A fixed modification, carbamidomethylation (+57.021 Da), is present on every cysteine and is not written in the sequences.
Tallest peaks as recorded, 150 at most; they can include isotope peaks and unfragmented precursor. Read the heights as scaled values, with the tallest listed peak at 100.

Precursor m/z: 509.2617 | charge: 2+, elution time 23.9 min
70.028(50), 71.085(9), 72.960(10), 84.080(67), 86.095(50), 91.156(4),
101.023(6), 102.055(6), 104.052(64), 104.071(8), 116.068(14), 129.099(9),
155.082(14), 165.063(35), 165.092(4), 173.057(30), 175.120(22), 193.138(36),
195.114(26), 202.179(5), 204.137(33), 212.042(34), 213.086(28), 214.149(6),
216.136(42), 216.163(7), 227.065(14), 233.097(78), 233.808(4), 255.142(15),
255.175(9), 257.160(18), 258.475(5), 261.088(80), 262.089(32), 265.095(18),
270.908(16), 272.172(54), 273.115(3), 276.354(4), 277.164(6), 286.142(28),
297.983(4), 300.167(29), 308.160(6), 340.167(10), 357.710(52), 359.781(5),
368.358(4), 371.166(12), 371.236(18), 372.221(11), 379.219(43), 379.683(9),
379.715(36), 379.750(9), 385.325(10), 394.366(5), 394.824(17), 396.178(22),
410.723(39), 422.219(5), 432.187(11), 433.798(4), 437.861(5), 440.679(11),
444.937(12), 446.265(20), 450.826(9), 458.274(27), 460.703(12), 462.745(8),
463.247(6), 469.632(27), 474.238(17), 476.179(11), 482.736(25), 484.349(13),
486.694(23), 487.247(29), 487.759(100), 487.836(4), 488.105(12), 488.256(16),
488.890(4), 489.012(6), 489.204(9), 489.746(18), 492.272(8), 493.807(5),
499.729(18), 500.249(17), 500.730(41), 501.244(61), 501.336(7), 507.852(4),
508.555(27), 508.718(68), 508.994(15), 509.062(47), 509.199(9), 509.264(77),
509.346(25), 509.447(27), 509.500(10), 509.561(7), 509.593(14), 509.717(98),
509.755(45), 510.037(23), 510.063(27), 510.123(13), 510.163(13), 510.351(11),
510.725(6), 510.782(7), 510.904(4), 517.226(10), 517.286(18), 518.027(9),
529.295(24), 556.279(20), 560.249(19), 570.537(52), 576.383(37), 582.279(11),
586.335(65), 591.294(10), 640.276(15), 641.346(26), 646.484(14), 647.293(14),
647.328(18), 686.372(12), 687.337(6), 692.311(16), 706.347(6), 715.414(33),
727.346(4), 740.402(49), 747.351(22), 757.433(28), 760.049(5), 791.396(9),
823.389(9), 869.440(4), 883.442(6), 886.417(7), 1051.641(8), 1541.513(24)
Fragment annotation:
* 175.12 = y1
* 272.17 = y2
* 371.24 = y3
* 458.27 = y4
* 586.34 = y6
* 757.43 = y7
* 379.22 = y7^2+
* 261.09 = b2
* 432.19 = b3
* 489.20 = b4
* 560.25 = b5
* 647.29 = b6
* 255.14 = y2-NH3
* 740.40 = y7-NH3
* 869.44 = y8-NH3
* 233.10 = a2
* 500.25 = p-H2O^2+
* 509.26 = p^2+
* 300.17 = internal-K[Carbamyl]GA
* 102.06 = imm E
* 104.05 = imm M
* 262.09 = b2 iso1
Sequence: MEK[Carbamyl]GASVPR [90%]
Mods: carbamylation on K3 | Molecular formula: C41H72N14O14S | Intensity explained: 24% | Cleavages seen: 7 of 8 | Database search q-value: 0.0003 | Residues whose order the peaks leave open: M1-E2

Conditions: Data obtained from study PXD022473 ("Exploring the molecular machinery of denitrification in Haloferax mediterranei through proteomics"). Taxonomy: Haloferax mediterranei ATCC 33500. Membrane pellet solubilised with Triton X-100, enriched by DEAE-Sepharose then Q-Sepharose; TCA precipitation, reduction, alkylation, trypsin in-solution digestion, C18 desalting; Agilent 1290 LC with AdvanceBio peptide mapping column, 6550 QTOF, positive ESI, Auto MS/MS top 20. Experimental condition: strain: R-4 (ATCC 33500); material: membrane fraction (detergent micelles); genotype: wild type; treatment: anaerobic with 50 mM nitrate (denitrifying); time: 6 days anaerobic incubation; medium: 20% salt water with 0.5% yeast extract; extract: Triton X-100 solubilised membrane proteins; method: reversed-phase peptide LC, positive ESI QTOF, Auto MS/MS. Protease used: trypsin. How were the ions fragmented? By CID.